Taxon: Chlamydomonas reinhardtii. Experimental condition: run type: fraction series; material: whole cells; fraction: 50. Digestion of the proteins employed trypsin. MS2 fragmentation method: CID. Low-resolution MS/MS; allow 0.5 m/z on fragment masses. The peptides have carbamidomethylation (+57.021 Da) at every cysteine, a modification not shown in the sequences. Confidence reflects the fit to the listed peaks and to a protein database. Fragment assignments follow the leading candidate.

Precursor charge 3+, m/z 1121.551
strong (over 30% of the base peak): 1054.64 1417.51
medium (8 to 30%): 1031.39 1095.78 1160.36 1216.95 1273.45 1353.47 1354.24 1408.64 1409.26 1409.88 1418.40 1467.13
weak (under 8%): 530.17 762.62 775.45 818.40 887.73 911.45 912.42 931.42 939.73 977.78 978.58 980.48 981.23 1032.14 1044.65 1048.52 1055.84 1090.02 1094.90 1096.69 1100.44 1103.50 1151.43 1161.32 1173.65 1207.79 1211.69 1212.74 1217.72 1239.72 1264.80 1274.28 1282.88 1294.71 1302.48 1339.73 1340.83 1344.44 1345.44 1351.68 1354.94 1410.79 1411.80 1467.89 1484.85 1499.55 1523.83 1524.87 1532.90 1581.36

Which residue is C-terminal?
K, lysine.

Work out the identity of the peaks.
775.45 y6
912.42 y7 +H
1211.69 y10 +GEL
1282.88 y11 +A
1339.73 y12 +G
1523.83 y14 +IA
887.73 y16(2+) +HI
980.48 y18(2+) +GE
1031.39 y19(2+) +T
1095.78 y20(2+) +E
1160.36 y21(2+) +E
1216.95 y22(2+) +I
1273.45 y23(2+) +I
1353.47 y24(2+) +C
1417.51 y25(2+) +Q
1467.13 y26(2+) +V
1054.64 y28(3+) +PM
530.17 b5
818.40 b7 +QC
931.42 b8 +I
1044.65 b9 +I
1173.65 b10 +E
1302.48 b11 +E
1294.71 b24(2+)
1408.64 y25-H2O(2+) or y25-NH3(2+)
1212.74 y10+i
1340.83 y12+i
1524.87 y14+i

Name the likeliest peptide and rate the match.
  SDPMVQCIIEETGEHIIAGAGELHLEICLK, secure

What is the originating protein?
Elongation factor Tu, chloroplastic (CHLRE_12g516200v5, A8JHX9), residues 516 to 545.